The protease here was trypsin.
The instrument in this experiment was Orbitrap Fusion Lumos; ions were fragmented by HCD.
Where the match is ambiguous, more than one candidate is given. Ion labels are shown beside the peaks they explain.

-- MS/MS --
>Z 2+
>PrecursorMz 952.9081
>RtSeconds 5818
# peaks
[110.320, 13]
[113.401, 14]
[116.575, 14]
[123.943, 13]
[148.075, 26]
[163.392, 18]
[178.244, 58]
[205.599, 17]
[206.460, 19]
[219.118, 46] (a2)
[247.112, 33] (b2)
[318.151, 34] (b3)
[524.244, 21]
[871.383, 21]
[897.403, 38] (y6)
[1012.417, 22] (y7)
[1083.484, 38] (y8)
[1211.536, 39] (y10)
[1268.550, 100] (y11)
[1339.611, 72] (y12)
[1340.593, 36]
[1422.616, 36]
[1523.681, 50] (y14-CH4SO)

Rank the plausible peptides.
M(+15.99)VATM(+15.99)AGGAADC(+57.02)QFWTR - 99%